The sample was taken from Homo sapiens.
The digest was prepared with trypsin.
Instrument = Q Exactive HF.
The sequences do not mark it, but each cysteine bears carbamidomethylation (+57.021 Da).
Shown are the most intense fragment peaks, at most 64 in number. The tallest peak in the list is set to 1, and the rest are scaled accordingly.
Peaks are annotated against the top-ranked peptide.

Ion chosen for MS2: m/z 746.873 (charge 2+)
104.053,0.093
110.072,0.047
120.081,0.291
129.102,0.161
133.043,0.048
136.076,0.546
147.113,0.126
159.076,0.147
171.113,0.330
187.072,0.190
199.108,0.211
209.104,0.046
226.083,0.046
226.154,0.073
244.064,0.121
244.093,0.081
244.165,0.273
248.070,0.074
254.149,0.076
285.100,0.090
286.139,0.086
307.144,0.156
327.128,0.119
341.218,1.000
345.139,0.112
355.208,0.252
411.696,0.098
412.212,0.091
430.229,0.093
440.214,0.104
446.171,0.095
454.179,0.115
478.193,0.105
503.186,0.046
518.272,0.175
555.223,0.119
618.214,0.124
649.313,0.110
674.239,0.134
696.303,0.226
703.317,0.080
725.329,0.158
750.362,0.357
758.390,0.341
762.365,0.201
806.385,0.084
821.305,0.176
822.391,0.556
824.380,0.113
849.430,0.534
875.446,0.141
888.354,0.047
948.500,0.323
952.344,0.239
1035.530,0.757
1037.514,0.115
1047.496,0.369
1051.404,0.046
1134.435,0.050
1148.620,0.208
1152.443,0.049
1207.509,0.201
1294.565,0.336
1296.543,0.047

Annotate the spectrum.
147.113 (y(1) +K), 355.208 (y(3) +HA), 518.272 (y(4) +Y), 649.313 (y(5) +M), 750.362 (y(6) +T), 849.430 (y(7) +V), 948.500 (y(8) +V), 1035.530 (y(9) +S), 1148.620 (y(10) +L), 187.072 (b(2) +GQ[Deamidated]), 244.093 (b(3) +G), 345.139 (b(4) +T), 129.102 (y(1)-H2O), 226.083 (b(3)-H2O), 327.128 (b(4)-H2O), 440.214 (b(5)-H2O), 159.076 (a(2)), 104.053 (Imm-M), 110.072 (Imm-H), 136.076 (Imm-Y)

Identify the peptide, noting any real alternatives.
GQ[Deamidated]GTLSVVTMYHAK
Confidence in the match: 0.98

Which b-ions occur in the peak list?
b2, b3 and b4.

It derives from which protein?
Complement C3 (C3, P01024), residues 1338 to 1351.